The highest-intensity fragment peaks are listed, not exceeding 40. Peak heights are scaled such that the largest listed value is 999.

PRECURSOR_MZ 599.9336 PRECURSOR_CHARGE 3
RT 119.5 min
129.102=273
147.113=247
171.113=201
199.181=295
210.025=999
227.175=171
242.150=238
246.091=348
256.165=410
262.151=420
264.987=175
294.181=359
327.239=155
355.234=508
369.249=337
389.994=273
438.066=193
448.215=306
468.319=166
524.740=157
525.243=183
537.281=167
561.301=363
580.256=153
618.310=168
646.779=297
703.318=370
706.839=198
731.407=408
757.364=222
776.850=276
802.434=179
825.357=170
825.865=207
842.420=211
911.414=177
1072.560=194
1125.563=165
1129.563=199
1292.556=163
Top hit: MNFLDEHDEELMFK, probability 0.99
Mods: none; Formula: C79H116N18O26S2; Calculated monoisotopic mass: 1796.7750 Da; Precursor mass error: +2.2 ppm; Matched intensity: 32%; Bonds covered: 7 of 13; Source protein: Dipeptidyl peptidase 3 (dpt-1, G5ECW7); Protein's organism: Caenorhabditis elegans; Measured neutral mass: 1796.779 Da
Peak assignments: 147.113 (y1) | 294.181 (y2) | 911.414 (y7) | 524.740 (y8(2+)) | 1292.556 (y10) | 646.779 (y10(2+)) | 703.318 (y11(2+)) | 776.850 (y12(2+)) | 246.091 (b2) | 129.102 (y1-H2O) | 580.256 (y9-H2O(2+)) | 825.357 (y13-NH3(2+)) | 525.243 (y8(2+) iso1) | 825.865 (y13-NH3(2+) iso1)

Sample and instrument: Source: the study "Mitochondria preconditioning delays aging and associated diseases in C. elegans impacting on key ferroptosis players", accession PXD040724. The sample material stems from Caenorhabditis elegans. The sample: material: whole worms; extract: tryptic digest of worm lysate. The digest was prepared with trypsin. Acquisition instrument: Q Exactive.